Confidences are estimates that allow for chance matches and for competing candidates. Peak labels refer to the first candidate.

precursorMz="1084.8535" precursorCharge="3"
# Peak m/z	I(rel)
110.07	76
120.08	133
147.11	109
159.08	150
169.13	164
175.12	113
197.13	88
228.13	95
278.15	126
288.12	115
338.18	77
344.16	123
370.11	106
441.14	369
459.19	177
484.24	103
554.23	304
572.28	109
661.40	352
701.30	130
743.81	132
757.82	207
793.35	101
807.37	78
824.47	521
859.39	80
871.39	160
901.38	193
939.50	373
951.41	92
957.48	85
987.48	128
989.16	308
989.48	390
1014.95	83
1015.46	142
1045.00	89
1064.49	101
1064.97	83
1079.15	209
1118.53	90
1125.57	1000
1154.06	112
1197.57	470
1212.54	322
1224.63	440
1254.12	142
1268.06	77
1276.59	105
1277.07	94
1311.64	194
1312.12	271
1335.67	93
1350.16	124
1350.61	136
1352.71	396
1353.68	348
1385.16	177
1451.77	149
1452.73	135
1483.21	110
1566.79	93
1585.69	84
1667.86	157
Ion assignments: 1125.57 y8; 824.47 y6; 1197.57 y20++; 1224.63 y9; 1352.71 y10; 939.50 y7; 661.40 y5; 1079.15 precursor-NH3+++; 1311.64 y22++; 1385.16 y23++; 459.19 int(PVM(+15.99)D); 169.13 int(PV-CO); 1667.86 y13; 159.08 b2; 1451.77 y11; 1254.12 y21++; 120.08 imm(F); 344.16 int(PVM(+15.99)); 288.12 b3; 175.12 y1; 1154.06 y19++; 1483.21 y25++; 572.28 int(PVM(+15.99)DI); 484.24 b5; 228.13 int(QV); 1335.67 y10-NH3; 1566.79 y12; 1118.53 y18++; 1045.00 y17++; 197.13 int(PV); 1585.69 b15; 859.39 b8; 338.18 y2
Matches:
1. TGEPVM(+15.99)DISAFDGQVTDVQVWDYPLLYR and a sodium ion in place of a proton (+21.982 Da), position not fixed by the fragments, good
Measured neutral mass: 3251.539 Da

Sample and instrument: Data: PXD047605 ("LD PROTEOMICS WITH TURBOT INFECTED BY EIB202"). Sample origin: Scophthalmus maximus. Recorded for this sample: material: liver lipid droplets; time: 48 hours post-injection; treatment: PBS injection (control). The digesting enzyme was trypsin. Instrument and fragmentation method: Q Exactive HF, HCD.